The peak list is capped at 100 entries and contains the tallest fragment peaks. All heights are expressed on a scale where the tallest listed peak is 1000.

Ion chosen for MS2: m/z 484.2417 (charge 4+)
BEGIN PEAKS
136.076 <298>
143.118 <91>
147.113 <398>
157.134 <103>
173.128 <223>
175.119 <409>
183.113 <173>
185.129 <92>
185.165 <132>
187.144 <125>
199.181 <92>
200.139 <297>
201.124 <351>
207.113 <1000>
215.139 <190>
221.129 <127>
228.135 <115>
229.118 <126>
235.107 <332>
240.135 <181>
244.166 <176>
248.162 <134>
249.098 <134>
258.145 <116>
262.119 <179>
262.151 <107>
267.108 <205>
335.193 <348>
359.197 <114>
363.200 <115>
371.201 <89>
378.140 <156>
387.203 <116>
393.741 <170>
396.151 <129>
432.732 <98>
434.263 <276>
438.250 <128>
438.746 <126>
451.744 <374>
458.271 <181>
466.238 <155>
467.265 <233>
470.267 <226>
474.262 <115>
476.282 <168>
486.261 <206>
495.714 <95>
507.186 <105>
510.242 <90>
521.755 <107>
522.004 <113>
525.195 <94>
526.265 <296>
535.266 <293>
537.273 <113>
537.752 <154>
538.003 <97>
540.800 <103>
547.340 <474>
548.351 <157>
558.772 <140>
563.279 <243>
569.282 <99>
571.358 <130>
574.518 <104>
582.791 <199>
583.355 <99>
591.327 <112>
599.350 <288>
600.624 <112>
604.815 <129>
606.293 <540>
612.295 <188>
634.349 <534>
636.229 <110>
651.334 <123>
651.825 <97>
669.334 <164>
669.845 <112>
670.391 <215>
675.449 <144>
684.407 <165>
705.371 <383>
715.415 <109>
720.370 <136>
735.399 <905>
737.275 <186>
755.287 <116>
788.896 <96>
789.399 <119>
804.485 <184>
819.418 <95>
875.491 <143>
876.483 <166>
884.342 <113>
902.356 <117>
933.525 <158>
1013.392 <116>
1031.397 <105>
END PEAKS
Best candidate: VEEHEETFEEKLVSTK
Probability correct: 99%
Modified residues: none; Backbone bonds with an ion: 14 of 15; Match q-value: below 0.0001; Order taken from the database: none
Peak labels: y5 (547.340); y1 (147.113); a2 (201.124); y3 (335.193); y13^3 (526.265); y4 (434.263); y8^2 (467.265); y15^3 (612.295); y7 (804.485); y7-H2O^2 (393.741); y8 (933.525); internal EEH-H2O (378.140); y6 (675.449); y12^2 (720.370); y2 (248.162); internal EEH (396.151); b2 (229.118); y13^2 M+1 (789.399); y10^2 (591.327); y9^2 (540.800); y14^3 (569.282); y13^2 (788.896); internal EEHE (525.195)

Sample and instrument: Organisms in this study: Homo sapiens and Mus musculus. Sample details: strain: hiPSC-derived induced neurons; material: induced neurons; time: 3 weeks; extract: postsynaptic density fraction. Digestion of the proteins employed trypsin. The instrument in this experiment was Q Exactive; ions were fragmented by HCD.